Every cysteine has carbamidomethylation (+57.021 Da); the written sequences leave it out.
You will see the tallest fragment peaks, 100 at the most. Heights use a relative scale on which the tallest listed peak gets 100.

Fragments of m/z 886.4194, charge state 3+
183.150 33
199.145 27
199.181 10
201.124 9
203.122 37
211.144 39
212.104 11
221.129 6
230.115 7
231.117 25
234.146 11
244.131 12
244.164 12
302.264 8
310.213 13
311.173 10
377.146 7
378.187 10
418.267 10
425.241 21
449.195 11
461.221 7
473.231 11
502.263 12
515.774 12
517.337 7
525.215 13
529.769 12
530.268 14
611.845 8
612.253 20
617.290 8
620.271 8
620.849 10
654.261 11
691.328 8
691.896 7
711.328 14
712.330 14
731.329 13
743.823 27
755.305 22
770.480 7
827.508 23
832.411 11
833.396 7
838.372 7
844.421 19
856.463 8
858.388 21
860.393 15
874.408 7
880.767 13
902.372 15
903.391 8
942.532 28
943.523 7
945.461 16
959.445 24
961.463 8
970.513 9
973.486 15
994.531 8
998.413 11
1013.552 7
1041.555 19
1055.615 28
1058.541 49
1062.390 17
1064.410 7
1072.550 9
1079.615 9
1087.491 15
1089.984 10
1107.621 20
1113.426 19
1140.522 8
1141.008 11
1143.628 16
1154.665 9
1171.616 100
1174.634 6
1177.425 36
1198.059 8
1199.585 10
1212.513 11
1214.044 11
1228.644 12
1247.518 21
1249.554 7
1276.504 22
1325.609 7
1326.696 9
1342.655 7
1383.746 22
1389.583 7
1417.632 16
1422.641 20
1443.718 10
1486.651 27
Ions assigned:
| m/z | ion |
|---|---|
| 525.215 | y4 |
| 654.261 | y5 |
| 755.305 | y6 |
| 902.372 | y7 |
| 1062.390 | y8 |
| 1177.425 | y9 |
| 1276.504 | y10 |
| 1389.583 | y11 |
| 1486.651 | y12 |
| 743.823 | y12^2 |
| 199.145 | b2 |
| 945.461 | b8 |
| 473.231 | b8^2 |
| 1058.541 | b9 |
| 529.769 | b9^2 |
| 1171.616 | b10 |
| 201.124 | y2-NH3 |
| 461.221 | y4-CH4SO |
| 838.372 | y7-CH4SO |
| 998.413 | y8-CH4SO |
| 1422.641 | y12-CH4SO |
| 994.531 | b9-CH4SO |
| 1107.621 | b10-CH4SO |
| 1143.628 | a10 |
| 310.213 | int. PLV |
| 425.241 | int. PLVD |
| 530.268 | b9^2+i |
Peptide matches:
1) VVVDNM[Oxidation]RDLIPLVDCFTECM[Oxidation]AK	near certain
PTMs: oxidation on M6 and oxidation on M20
Theoretical neutral mass: 2656.2369 Da
Precursor error: -0.2 ppm
Backbone bonds with an ion: 12 of 21
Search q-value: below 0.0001
Protein's organism: Ectocarpus siliculosus
Observed mass: 2656.236 Da
Order taken from the database: V3-D8, C19-K22

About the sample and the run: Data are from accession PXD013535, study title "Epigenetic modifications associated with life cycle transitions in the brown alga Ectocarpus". Sample species: Ectocarpus siliculosus. Recorded for this sample: strain: Ec32; material: histones from isolated nuclei; extract: acid-extracted histones, SDS-PAGE gel band, protease digest. Digestion was done with trypsin. Instrument: Q Exactive HF-X (fragmentation by HCD).